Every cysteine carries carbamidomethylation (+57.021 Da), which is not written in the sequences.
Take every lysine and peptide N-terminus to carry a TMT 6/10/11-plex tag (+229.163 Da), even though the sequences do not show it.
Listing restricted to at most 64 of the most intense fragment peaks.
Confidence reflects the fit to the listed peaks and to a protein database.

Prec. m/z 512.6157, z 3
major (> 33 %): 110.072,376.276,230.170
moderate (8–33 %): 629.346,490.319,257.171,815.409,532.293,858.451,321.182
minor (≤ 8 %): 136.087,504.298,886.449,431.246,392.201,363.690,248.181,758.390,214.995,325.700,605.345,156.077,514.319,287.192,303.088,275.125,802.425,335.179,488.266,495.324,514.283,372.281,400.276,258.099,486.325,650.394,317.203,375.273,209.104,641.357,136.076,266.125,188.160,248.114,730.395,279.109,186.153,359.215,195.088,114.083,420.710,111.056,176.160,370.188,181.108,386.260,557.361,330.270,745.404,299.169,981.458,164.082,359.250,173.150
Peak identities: 376.276 -> y1+, 257.171 -> y2++, 650.394 -> y3+, 325.700 -> y3++, 287.192 -> b1+, 400.276 -> b2+, 514.319 -> b3+, 629.346 -> b4+, 758.390 -> b5+, 815.409 -> b6+, 886.449 -> b7+, 359.250 -> y1-NH3+, 495.324 -> y2-H2O+, 372.281 -> a2+, 486.325 -> a3+, 730.395 -> a5+, 858.451 -> a7+, 181.108 -> internal AH-CO, 209.104 -> internal AH, 266.125 -> internal GAH, 275.125 -> internal HH, 110.072 -> immonium H, 230.170 -> tag ion
Assignment: GLNDEGAHHK
Probability: 99%
PTMs: only the fixed ones | Theoretical neutral mass: 1534.8258 Da | Explained intensity: 66%

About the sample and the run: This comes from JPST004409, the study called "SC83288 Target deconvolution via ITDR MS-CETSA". organism=Plasmodium falciparum. The sample: run type: fraction series; material: live cells; treatment: SC83288 dose series and vehicle (DMSO); thermal challenge temperature: 37 °C; TMT channels: 10-point SC83288 concentration range and DMSO; fraction: 8. The digest was prepared with trypsin. The instrument in this experiment was Q Exactive; ions were fragmented by HCD.